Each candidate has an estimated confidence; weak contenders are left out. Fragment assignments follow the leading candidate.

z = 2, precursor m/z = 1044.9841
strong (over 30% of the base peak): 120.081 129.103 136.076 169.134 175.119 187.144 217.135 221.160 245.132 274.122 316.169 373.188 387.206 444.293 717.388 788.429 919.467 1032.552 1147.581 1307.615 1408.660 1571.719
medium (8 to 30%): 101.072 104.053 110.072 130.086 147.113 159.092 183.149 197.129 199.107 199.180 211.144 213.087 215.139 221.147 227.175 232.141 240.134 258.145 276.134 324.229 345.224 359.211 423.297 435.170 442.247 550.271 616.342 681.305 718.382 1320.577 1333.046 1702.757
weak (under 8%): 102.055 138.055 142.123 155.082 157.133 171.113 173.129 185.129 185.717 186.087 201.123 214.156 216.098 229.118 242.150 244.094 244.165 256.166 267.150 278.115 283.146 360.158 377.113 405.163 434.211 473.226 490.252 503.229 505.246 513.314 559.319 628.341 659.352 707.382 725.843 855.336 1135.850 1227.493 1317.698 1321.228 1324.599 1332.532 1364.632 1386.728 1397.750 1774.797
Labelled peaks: {"175.119": "y1 +R", "232.141": "y2 +G", "345.224": "y3 +L", "444.293": "y4 +V", "559.319": "y5 +D", "616.342": "y6 +G", "717.388": "y7 +T", "788.429": "y8 +A", "919.467": "y9 +M", "1032.552": "y10 +I", "1147.581": "y11 +D", "1307.615": "y12 +C[+57.0215]", "1408.660": "y13 +T", "1571.719": "y14 +Y", "1702.757": "y15 +M", "245.132": "b2 +LM", "316.169": "b3 +A", "387.206": "b4 +A", "681.305": "b6 +MY", "217.135": "a2", "359.211": "a4", "171.113": "LG internal", "201.123": "DI-CO internal", "229.118": "DI internal", "274.122": "MAA internal", "360.158": "DIM internal", "377.113": "TC[+57.0215]D internal", "405.163": "MAAM internal", "104.053": "immonium M", "136.076": "immonium Y"}
Candidate sequences:
- LMAAMYTC[+57.0215]DIMATGDVLGR, confident, 99%
Modifications: carbamidomethylation on C8
Molecular formula: C87H145N23O28S4
Precursor mass error: +1.2 ppm
Intensity explained: 53%
Cleavages seen: 17 of 18
Protein: Elongation factor-like GTPase 1 (EFL1, Q7Z2Z2)
Position in protein: 980-998
Neutral mass: 2087.954 Da
Order taken from the database: L1-M2

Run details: The sample was obtained from Homo sapiens. The sample: material: bladder tissue; method: LC-MS/MS, Q Exactive HF. Digestion enzyme: trypsin. Tandem mass spectra were obtained by HCD.